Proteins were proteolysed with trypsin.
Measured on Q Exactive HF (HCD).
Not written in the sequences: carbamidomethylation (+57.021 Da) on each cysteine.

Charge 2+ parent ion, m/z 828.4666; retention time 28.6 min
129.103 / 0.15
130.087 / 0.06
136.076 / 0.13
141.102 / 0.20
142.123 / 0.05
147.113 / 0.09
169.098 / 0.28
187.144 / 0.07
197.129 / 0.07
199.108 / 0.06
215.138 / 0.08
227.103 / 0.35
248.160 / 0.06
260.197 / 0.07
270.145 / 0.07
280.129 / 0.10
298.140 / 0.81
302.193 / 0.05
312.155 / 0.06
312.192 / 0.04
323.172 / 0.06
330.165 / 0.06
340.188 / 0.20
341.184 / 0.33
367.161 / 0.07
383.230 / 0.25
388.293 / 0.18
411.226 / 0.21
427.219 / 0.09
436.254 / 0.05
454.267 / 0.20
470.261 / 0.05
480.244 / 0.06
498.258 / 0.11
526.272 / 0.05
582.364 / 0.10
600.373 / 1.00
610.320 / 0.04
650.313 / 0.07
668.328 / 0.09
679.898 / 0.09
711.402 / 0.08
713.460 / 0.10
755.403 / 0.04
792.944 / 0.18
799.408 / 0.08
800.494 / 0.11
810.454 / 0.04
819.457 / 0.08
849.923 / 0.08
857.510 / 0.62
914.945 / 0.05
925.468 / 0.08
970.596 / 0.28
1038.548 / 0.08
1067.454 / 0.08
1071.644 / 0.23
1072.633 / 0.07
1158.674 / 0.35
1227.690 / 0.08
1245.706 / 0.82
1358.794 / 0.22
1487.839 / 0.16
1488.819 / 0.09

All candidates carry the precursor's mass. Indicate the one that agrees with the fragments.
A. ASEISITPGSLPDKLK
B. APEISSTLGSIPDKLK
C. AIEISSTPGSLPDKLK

Candidate B.

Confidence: 0.99
Fragment ions: {"129.103": "y(1)-H2O", "130.087": "y(1)-NH3", "141.102": "a(2)", "147.113": "y(1)", "169.098": "b(2)", "187.144": "TL-CO internal", "197.129": "TL-H2O internal", "199.108": "PE-CO internal", "215.138": "TL internal", "227.103": "PE internal", "260.197": "y(2)", "270.145": "a(3)", "280.129": "b(3)-H2O", "298.140": "b(3)", "312.155": "EIS-H2O internal", "330.165": "EIS internal", "340.188": "PEI internal", "341.184": "PDK internal", "383.230": "a(4)", "388.293": "y(3)", "411.226": "b(4)", "427.219": "PEIS internal", "454.267": "IPDK internal", "470.261": "a(5)", "480.244": "b(5)-H2O", "498.258": "b(5)", "582.364": "y(5)-H2O", "600.373": "y(5)", "668.328": "b(7)-H2O", "679.898": "y(13)²⁺", "713.460": "y(6)", "792.944": "y(15)²⁺", "800.494": "y(7)", "819.457": "precursor-H2O²⁺", "857.510": "y(8)", "925.468": "b(10)-H2O", "970.596": "y(9)", "1038.548": "b(11)-H2O", "1071.644": "y(10)", "1158.674": "y(11)", "1227.690": "y(12)-H2O", "1245.706": "y(12)", "1358.794": "y(13)", "1487.839": "y(14)"}